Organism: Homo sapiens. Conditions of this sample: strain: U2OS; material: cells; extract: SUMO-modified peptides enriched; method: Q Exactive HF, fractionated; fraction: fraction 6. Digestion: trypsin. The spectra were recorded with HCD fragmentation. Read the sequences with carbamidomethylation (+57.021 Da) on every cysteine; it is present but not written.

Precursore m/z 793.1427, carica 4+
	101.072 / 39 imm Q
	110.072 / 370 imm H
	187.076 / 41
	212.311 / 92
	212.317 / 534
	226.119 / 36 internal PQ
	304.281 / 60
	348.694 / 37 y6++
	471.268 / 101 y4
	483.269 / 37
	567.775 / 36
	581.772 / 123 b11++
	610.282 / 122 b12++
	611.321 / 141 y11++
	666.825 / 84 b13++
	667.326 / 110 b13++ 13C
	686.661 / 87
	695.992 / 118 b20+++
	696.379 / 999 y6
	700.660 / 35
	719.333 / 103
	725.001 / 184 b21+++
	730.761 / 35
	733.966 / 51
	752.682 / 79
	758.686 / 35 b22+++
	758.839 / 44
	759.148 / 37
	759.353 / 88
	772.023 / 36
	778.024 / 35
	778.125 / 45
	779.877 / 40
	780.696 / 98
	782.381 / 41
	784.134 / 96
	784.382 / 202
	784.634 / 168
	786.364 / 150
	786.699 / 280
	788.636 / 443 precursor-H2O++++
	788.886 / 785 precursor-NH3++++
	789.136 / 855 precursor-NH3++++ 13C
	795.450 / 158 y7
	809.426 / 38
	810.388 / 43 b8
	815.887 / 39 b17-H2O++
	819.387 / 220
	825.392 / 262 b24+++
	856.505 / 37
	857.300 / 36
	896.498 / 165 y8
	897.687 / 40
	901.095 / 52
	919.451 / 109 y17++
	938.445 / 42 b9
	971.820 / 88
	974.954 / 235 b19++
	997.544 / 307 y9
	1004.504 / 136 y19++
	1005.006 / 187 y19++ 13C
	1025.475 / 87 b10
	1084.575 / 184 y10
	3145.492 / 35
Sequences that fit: {"EQAGRGPNQSHGIGTASWNHSTTVPQPQAR": "90%"}
Chemical formula: C132H205N47O45
Monoisotopic mass: 3168.5198 Da
Error: +6.9 ppm
Bond coverage: 13 of 29
Source protein: Homeobox and leucine zipper protein Homez (HOMEZ, Q8IX15)
Protein positions: 231-260
Taxon: Homo sapiens
Stretches of unproven order: E1-N8, G14-N19, P25-Q26, P27-R30